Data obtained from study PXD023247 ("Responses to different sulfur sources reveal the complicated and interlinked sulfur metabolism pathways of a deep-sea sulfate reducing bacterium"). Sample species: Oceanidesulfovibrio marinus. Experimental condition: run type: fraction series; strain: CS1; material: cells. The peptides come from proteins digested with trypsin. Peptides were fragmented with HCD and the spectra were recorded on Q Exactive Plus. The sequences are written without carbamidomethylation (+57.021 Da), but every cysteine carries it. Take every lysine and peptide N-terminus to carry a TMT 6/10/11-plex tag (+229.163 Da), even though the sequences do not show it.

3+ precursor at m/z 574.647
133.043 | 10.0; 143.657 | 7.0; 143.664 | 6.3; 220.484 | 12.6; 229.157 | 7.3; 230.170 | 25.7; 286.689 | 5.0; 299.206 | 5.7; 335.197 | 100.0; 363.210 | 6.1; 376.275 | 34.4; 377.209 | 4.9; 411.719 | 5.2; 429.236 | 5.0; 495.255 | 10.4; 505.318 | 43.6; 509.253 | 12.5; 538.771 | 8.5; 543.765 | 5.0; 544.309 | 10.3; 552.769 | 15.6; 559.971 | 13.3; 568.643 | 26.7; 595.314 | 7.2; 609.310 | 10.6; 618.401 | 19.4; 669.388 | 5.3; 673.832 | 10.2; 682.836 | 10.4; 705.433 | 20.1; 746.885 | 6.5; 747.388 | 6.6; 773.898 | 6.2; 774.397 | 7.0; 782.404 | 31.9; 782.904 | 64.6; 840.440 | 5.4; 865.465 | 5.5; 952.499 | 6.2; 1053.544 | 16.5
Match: ARPDTSCSLEK (high, 99%)
Monoisotopic mass: 1720.9184 Da; Cleavages seen: 8 of 10; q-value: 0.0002; Protein's organism: Oceanidesulfovibrio marinus; Residues whose order the peaks leave open: A1-R2, P3-D4
Peak annotations: 133.043 is imm C(cam), 229.157 is b2^2+, 230.170 is cleaved tag, 335.197 is b4^2+, 376.275 is y1, 377.209 is b5-17^2+, 429.236 is b6^2+, 505.318 is y2, 509.253 is b7^2+, 543.765 is b8-18^2+, 552.769 is b8^2+, 568.643 is prec-18^3+, 609.310 is b9^2+, 618.401 is y3, 669.388 is b4, 673.832 is b10^2+, 705.433 is y4, 840.440 is b6-17, 865.465 is y5, 952.499 is y6, 1053.544 is y7